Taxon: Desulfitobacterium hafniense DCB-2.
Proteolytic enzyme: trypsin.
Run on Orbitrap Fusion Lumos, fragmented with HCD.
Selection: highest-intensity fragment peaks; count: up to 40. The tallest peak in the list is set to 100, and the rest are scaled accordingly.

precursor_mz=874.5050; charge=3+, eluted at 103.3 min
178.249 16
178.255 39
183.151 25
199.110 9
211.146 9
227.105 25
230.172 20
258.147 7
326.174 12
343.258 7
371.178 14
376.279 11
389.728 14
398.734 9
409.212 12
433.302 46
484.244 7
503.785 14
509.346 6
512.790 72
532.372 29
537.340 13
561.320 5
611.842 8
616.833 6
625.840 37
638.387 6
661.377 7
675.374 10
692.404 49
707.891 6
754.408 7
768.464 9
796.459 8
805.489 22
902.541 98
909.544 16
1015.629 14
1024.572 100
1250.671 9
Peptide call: (+229.16)-IGHTGTLDPEVTGVLPIC(+57.02)VGK(+229.16)
Est. probability: 0.99
Matched intensity: 89%; Protein: tRNA pseudouridine synthase B (truB, B8FR03); Neutral mass: 2620.493 Da; Residues whose order the peaks leave open: G2-H3, G5-T6, T12-G13
Annotation:
376.28: y1
433.30: y2
532.37: y3
692.40: y4
805.49: y5
902.54: y6
1015.63: y7
343.26: b1
537.34: b3
638.39: b4
796.46: b6
398.73: b6++
909.54: b7
1024.57: b8
512.79: b8++
561.32: b9++
1250.67: b10
625.84: b10++
675.37: b11++
754.41: b13++
389.73: b6-H2O++
503.79: b8-H2O++
616.83: b10-H2O++
509.35: a3
768.46: a6
183.15: internal LP-CO
199.11: internal PE-CO
211.15: internal LP
227.11: internal PE
258.15: internal VTG
326.17: internal LDP
371.18: internal PIC(+57.02)
484.24: internal PEVTG
230.17: tag ion